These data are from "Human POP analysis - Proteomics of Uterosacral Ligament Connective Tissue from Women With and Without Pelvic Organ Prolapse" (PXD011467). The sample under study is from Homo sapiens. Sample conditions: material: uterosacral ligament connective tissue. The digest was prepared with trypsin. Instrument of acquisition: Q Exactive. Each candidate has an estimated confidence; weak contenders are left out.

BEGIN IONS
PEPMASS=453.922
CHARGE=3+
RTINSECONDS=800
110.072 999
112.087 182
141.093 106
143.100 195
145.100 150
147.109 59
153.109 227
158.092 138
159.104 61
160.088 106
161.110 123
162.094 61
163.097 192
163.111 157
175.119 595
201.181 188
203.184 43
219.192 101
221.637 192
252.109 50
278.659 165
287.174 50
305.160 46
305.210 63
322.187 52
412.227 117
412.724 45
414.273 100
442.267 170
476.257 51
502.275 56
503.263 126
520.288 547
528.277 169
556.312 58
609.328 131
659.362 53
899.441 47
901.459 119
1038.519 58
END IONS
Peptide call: [iTRAQ8plex]-HNQRPTFR
Confidence in the match: confident, 98%
Other contenders: -
Elemental formula: C52[13C]7H94N21[15N]O15 | Matched intensity: 61% | Cleavages seen: 5 of 7 | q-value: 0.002 | Organism: Homo sapiens | Precursor neutral mass: 1358.744 Da | Stretches of unproven order: Q3-R4, P5-T6
Explained peaks: 110.072 = immonium H | 175.119 = y1 | 520.288 = y4 | 221.637 = b1 2+ | 112.087 = immonium R-NH3 | 442.267 = b1 | 278.659 = b2 2+ | 158.092 = y1-NH3 | 503.263 = y4-NH3 | 901.459 = y7-NH3 | 412.227 = b4-NH3 2+ | 414.273 = a1 | 305.210 = whole tag | 556.312 = b2 | 502.275 = y4-H2O | 659.362 = y5-NH3 | 322.187 = y2 | 305.160 = y2-NH3